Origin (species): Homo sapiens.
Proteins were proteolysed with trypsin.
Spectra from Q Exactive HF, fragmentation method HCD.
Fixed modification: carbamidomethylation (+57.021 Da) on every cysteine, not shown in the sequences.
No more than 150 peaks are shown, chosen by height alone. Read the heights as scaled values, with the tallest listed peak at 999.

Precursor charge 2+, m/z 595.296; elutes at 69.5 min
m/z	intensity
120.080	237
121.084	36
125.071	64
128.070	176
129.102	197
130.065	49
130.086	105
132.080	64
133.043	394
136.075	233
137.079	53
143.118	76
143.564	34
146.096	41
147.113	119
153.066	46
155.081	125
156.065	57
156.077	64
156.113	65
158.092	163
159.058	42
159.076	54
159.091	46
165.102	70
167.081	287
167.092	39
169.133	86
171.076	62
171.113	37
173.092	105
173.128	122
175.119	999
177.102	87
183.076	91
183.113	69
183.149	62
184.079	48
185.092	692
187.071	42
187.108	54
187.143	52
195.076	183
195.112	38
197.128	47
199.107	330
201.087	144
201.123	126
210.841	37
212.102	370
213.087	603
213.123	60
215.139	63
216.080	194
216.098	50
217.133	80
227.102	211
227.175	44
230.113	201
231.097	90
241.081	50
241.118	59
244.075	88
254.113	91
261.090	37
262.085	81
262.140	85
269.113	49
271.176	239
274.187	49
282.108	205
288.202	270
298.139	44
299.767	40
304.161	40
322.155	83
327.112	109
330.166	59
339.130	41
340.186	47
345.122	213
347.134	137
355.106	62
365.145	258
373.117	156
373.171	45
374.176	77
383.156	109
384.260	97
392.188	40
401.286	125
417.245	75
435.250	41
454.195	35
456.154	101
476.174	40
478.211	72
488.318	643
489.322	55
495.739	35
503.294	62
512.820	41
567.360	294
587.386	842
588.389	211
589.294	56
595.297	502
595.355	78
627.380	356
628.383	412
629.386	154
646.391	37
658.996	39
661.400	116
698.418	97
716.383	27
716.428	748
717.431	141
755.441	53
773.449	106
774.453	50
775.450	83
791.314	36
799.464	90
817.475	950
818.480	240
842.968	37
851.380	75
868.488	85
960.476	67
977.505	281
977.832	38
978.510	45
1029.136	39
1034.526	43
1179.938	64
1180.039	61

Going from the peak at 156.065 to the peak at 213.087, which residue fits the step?
Gap: 57.022 | Match: glycine (G) | Residue mass: 57.021

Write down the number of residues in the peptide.
It has 10 residues.

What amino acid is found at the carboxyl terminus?
That is arginine (R).

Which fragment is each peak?
175.119 y1 +R, 288.202 y2 +L, 401.286 y3 +L, 488.318 y4 +S, 587.386 y5 +V, 716.428 y6 +E, 817.475 y7 +T, 977.505 y8 +C, 1034.526 y9 +G, 156.065 b1 +[+26.0157]-E, 213.087 b2 +G, 373.117 b3 +C, 158.092 y1-NH3, 271.176 y2-NH3, 384.260 y3-NH3, 698.418 y6-H2O, 799.464 y7-H2O, 960.476 y8-NH3, 195.076 b2-H2O, 355.106 b3-H2O, 456.154 b4-H2O, 128.070 a1, 185.092 a2, 345.122 a3, 595.297 parent^2, 173.128 internal SL-CO, 183.113 internal SL-H2O, 187.108 internal VS, 201.123 internal SL, 227.175 internal LL, 231.097 internal TE, 244.075 internal CT-H2O, 262.085 internal CT, 330.166 internal TEV, 133.043 imm(C(cam)), 489.322 y4+i, 588.389 y5+i, 717.431 y6+i, 818.480 y7+i, 978.510 y8+i

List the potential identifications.
[+26.0157]-EGCTEVSLLR - strong, 90%

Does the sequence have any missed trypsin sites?
No, none.

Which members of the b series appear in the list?
b1, b2 and b3.